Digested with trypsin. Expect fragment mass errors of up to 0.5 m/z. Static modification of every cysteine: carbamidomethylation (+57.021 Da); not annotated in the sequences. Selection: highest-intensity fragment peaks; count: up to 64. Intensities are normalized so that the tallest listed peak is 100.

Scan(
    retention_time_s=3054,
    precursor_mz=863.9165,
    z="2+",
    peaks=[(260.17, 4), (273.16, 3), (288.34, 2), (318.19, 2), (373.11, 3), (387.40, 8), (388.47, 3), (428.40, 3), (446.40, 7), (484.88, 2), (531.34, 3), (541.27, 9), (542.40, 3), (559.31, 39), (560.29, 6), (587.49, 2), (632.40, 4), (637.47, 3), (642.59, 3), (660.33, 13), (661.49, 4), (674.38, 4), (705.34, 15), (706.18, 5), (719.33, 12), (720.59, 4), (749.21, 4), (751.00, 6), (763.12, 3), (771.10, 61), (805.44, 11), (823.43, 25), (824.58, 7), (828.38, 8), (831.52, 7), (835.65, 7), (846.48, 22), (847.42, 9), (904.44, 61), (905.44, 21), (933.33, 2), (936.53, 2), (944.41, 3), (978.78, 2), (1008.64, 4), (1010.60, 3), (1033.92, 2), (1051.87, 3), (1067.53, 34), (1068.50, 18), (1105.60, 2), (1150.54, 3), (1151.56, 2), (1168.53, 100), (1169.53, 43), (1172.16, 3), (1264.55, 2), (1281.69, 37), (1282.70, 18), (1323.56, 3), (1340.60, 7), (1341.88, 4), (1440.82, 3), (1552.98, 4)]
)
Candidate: GEMKITYGQCGDVLR
Probability correct: 99%
Alternatives: none found
Mods: only the fixed ones
Formula: C72H119N21O24S2
Error: +0.4 ppm
Share of listed intensity explained: 80%
Backbone bonds with an ion: 11 of 14
Observed mass: 1725.818 Da
Fragment ions:
288.34 → y2
387.40 → y3
719.33 → y6
847.42 → y7
904.44 → y8
1067.53 → y9
1168.53 → y10
1281.69 → y11
705.34 → y12^2
771.10 → y13^2
835.65 → y14^2
318.19 → b3
660.33 → b6
823.43 → b7
1008.64 → b9
1340.60 → b12
1264.55 → y11-17
541.27 → b5-18
805.44 → b7-18
1323.56 → b12-17
531.34 → a5
632.40 → a6
559.31 → y5 or b5
388.47 → y3 13C
661.49 → b6 13C
824.58 → b7 13C
905.44 → y8 13C
1068.50 → y9 13C
1169.53 → y10 13C
1282.70 → y11 13C